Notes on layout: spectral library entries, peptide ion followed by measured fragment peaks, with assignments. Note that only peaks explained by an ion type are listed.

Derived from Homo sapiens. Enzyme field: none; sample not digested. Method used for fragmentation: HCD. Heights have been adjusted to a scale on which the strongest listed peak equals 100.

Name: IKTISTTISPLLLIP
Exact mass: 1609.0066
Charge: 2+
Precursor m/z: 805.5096
      m/z INTENSITY annotation
  116.071        92        y1
  185.092        11 internal SP
  199.181        30 internal LL-CO
  201.124         7 internal IS
  211.145        19    y2-H2O
  227.177        13 internal LL
  229.155        22        y2
  242.187        16        b2
  298.176        16 internal ISP
  324.228        18    y3-H2O
  411.263        16 internal ISPL
  437.314         8    y4-H2O
  464.282        19  b9-H2O²⁺
  473.286        12      b9²⁺
  521.812        27     b10²⁺
  543.357         7        b5
  644.410        13        b6
  727.438        13    b7-H2O
  745.453        20        b7
  830.541        11        a8
  840.531        25    b8-H2O
  858.527        41        b8
  927.546        44    b9-H2O
  945.560        57        b9
 1042.629        23       b10
 1155.698       100       b11
 1250.792        14   b12-H2O
 1268.784        46       b12
 1381.893        16       b13
END
Match confidence: confident, 99%

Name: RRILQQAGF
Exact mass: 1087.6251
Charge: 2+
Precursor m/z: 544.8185
      m/z INTENSITY annotation
  101.071        66    imm(Q)
  120.081       100    imm(F)
  129.067        13 internal AG
  166.086        81        y1
  223.108        82        y2
  257.124        12 internal QQ
  270.193        16      b4²⁺
  294.146        14        y3
  313.211        17        b2
  325.707        36  b5-NH3²⁺
  334.221        50      b5²⁺
  389.736        30  b6-NH3²⁺
  398.251        70      b6²⁺
  409.271        27    b3-NH3
  433.771        24      b7²⁺
  462.280        20      b8²⁺
  522.353        70    b4-NH3
  539.379        17        b4
  650.409        76    b5-NH3
  667.440        16        b5
  778.475        46    b6-NH3
  849.511        13    b7-NH3
END
Match confidence: confident, 99%